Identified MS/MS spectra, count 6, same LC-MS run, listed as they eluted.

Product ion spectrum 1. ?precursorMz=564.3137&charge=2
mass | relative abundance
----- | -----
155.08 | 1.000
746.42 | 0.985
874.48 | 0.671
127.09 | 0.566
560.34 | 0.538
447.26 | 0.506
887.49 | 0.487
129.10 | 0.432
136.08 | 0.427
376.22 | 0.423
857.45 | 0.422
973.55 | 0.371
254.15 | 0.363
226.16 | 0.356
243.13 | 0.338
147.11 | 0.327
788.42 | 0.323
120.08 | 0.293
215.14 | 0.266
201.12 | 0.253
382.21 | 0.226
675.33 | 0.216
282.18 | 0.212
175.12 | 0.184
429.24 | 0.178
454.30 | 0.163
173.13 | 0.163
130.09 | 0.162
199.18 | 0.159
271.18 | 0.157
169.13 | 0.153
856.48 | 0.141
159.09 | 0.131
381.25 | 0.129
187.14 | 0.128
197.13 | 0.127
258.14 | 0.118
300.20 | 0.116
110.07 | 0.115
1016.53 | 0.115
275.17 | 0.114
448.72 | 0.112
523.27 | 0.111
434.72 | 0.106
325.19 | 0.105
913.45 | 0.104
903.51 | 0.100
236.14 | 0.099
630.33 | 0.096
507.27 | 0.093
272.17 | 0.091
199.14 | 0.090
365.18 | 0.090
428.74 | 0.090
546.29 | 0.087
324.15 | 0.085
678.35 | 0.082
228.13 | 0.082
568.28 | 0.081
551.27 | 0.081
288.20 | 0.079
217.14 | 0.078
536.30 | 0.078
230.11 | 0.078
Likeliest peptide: GPVQWLATQK
P(correct): 99%
Cleavages seen: 8 of 9
Residues the ladder does not order: G1-P2
Assigned peaks:
147.11	y1
275.17	y2
376.22	y3
447.26	y4
560.34	y5
746.42	y6
874.48	y7
973.55	y8
155.08	b2
254.15	b3
382.21	b4
129.10	y1-H2O
130.09	y1-NH3
258.14	y2-NH3
429.24	y4-H2O
856.48	y7-H2O
857.45	y7-NH3
428.74	y7-H2O^2+
236.14	b3-H2O
365.18	b4-NH3
551.27	b5-NH3
127.09	a2
226.16	a3
169.13	int PV-CO
197.13	int PV
228.13	int VQ
230.11	int TQ
325.19	int PVQ
159.09	imm(W)

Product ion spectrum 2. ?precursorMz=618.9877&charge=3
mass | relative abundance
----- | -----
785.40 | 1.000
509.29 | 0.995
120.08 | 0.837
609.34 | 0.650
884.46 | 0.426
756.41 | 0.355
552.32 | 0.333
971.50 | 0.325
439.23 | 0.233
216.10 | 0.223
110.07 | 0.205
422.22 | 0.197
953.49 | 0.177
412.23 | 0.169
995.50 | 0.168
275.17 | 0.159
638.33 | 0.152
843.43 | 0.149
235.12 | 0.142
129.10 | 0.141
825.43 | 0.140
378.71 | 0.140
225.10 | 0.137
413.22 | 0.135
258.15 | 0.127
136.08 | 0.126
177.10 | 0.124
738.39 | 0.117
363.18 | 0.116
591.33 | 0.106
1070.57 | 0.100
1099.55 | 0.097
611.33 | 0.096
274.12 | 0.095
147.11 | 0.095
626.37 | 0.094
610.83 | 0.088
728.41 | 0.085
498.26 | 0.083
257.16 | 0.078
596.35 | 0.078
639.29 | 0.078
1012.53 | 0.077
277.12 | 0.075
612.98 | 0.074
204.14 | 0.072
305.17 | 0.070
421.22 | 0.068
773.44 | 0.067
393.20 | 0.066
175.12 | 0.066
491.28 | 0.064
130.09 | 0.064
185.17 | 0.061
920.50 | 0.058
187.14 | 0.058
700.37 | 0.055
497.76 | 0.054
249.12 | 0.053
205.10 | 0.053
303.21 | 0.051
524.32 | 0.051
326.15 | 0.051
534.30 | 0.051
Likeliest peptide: HSTIIGFSQVFEPHQK
P(correct): 99%
Cleavages seen: 14 of 15
Residues the ladder does not order: H1-S2
Assigned peaks:
147.11	y1
275.17	y2
412.23	y3
509.29	y4
638.33	y5
785.40	y6
393.20	y6^2+
884.46	y7
1012.53	y8
1099.55	y9
225.10	b2
326.15	b3
439.23	b4
552.32	b5
609.34	b6
305.17	b6^2+
756.41	b7
378.71	b7^2+
843.43	b8
422.22	b8^2+
971.50	b9
1070.57	b10
129.10	y1-H2O
130.09	y1-NH3
257.16	y2-H2O
258.15	y2-NH3
491.28	y4-H2O
995.50	y8-NH3
497.76	y8-H2O^2+
498.26	y8-NH3^2+
421.22	b4-H2O
534.30	b5-H2O
591.33	b6-H2O
738.39	b7-H2O
825.43	b8-H2O
413.22	b8-H2O^2+
953.49	b9-H2O
524.32	a5
728.41	a7
612.98	precursor-H2O^3+
177.10	int GF-CO
205.10	int GF
216.10	int SQ
235.12	int PH
249.12	int FE-CO
277.12	int FE
363.18	int PHQ
110.07	imm(H)
120.08	imm(F)

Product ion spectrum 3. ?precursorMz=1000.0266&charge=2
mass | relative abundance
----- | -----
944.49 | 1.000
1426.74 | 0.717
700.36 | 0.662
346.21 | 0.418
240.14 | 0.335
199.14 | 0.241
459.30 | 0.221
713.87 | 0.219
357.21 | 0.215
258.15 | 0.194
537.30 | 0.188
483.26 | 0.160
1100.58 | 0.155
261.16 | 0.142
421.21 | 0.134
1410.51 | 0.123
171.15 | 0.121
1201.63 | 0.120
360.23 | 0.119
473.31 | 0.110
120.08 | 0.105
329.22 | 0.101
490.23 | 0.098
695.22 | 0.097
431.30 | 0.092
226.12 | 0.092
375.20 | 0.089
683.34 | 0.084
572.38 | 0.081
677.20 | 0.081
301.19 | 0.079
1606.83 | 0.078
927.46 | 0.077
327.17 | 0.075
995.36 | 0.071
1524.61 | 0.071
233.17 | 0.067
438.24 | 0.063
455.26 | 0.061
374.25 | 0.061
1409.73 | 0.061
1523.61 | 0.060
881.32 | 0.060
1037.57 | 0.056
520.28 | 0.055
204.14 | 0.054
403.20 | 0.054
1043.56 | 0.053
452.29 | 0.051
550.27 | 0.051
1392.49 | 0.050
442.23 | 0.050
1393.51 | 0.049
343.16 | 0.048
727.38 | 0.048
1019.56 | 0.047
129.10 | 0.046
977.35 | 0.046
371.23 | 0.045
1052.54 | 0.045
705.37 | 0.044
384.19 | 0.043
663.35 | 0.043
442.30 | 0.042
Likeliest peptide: TVVLC(cam)PQTGVPFPLDNNK
P(correct): 90%
Cleavages seen: 9 of 17
Residues the ladder does not order: T1-C5, P6-Q7, P11-F12, P13-L14, N17-K18
Assigned peaks:
261.16	y2
375.20	y3
490.23	y4
700.36	y6
944.49	y8
1043.56	y9
1100.58	y10
1201.63	y11
1426.74	y13
713.87	y13^2+
129.10	y1-H2O
683.34	y6-NH3
927.46	y8-NH3
705.37	y13-NH3^2+
1606.83	b15-H2O
171.15	int VV-CO
199.14	int VV
226.12	int PQ
240.14	int TGV-H2O
258.15	int TGV
327.17	int PQT
343.16	int LDN
384.19	int PQTG
483.26	int PQTGV
120.08	imm(F)

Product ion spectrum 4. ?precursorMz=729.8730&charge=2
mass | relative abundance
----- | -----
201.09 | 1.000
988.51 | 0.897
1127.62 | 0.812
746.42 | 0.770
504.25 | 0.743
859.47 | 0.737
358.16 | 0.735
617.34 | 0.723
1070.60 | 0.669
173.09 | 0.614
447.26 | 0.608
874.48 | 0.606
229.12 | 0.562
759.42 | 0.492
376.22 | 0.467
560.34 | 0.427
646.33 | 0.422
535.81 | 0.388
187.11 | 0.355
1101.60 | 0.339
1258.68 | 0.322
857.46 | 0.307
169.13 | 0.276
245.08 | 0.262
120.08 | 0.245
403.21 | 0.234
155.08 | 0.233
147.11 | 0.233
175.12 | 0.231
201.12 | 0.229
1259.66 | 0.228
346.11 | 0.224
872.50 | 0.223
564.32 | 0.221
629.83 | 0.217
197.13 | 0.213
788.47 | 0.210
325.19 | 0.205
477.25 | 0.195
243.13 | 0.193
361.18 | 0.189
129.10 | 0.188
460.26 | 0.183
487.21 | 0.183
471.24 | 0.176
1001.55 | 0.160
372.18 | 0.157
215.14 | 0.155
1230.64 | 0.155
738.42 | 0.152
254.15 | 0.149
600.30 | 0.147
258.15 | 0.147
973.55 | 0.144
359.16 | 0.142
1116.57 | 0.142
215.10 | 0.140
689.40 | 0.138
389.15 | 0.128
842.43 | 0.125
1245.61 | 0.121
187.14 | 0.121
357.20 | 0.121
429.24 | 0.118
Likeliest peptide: AEMGPVQWLATQK
P(correct): 99%
Cleavages seen: 10 of 12
Residues the ladder does not order: A1-E2, T11-Q12
Assigned peaks:
147.11	y1
376.22	y3
447.26	y4
560.34	y5
746.42	y6
874.48	y7
973.55	y8
1070.60	y9
535.81	y9^2+
1127.62	y10
564.32	y10^2+
1258.68	y11
629.83	y11^2+
201.09	b2
389.15	b4
129.10	y1-H2O
258.15	y2-NH3
429.24	y4-H2O
857.46	y7-NH3
173.09	a2
254.15	int GPV
325.19	int PVQ

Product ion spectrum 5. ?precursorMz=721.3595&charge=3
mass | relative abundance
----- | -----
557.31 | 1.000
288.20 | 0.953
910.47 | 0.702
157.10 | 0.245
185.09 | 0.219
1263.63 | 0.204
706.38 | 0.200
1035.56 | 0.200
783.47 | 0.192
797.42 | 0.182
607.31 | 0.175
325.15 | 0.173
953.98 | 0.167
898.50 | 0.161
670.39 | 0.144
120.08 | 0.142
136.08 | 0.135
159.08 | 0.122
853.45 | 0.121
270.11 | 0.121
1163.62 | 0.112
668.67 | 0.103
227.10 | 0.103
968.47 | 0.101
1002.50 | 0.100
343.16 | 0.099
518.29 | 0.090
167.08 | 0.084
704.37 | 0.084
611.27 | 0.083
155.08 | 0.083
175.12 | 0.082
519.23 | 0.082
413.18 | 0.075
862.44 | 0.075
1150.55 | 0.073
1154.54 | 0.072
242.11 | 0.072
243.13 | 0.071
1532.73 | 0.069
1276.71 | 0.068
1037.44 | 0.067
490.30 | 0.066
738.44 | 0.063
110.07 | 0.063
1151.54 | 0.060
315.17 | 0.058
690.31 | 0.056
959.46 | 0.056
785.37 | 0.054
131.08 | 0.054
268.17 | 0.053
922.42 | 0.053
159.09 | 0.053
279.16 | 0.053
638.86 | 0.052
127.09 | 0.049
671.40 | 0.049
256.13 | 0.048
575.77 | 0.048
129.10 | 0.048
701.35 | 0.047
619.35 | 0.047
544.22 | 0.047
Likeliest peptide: TGPSPEWMLQHDLIPGDLR
P(correct): 99%
Cleavages seen: 14 of 18
Residues the ladder does not order: T1-G2, P5-E6, P15-D17
Assigned peaks:
175.12	y1
288.20	y2
557.31	y5
279.16	y5^2+
670.39	y6
783.47	y7
898.50	y8
1035.56	y9
518.29	y9^2+
1163.62	y10
1276.71	y11
638.86	y11^2+
704.37	y12^2+
797.42	y13^2+
910.47	y15^2+
953.98	y16^2+
1002.50	y17^2+
668.67	y17^3+
159.08	b2
256.13	b3
343.16	b4
690.31	b12^2+
325.15	b4-H2O
131.08	a2
315.17	a4
127.09	int GP-CO
155.08	int GP
157.10	int PS-CO
167.08	int PS-H2O
185.09	int PS
227.10	int PE
242.11	int GPS
268.17	int IPG
270.11	int PGD
413.18	int PEW
544.22	int PEWM
785.37	int PEWMLQ
110.07	imm(H)
159.09	imm(W)

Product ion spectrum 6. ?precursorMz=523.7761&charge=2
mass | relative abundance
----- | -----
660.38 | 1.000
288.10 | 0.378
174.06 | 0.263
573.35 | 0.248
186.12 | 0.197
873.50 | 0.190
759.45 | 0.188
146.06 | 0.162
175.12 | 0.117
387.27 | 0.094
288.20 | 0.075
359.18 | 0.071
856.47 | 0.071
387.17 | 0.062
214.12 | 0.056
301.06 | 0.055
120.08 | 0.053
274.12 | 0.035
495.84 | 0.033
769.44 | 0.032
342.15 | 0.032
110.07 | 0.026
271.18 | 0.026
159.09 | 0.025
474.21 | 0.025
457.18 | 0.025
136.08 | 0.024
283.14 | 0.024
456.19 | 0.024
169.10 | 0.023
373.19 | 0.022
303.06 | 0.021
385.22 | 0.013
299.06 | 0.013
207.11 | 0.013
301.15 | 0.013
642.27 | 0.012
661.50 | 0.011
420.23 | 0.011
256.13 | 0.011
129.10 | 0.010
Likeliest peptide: (ac)-MNVSWVLR
P(correct): 99%
Cleavages seen: 7 of 7
Residues the ladder does not order: none
Assigned peaks:
175.12	y1
288.20	y2
387.27	y3
573.35	y4
660.38	y5
759.45	y6
873.50	y7
174.06	b1
288.10	b2
387.17	b3
474.21	b4
271.18	y2-NH3
856.47	y7-NH3
456.19	b4-H2O
457.18	b4-NH3
642.27	b5-H2O
146.06	a1
359.18	a3
186.12	int NV-CO
214.12	int NV
274.12	int SW
283.14	int NVS-H2O
301.15	int NVS
373.19	int VSW
159.09	imm(W)

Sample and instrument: Sample species: Homo sapiens. The peptide ions were fragmented by HCD.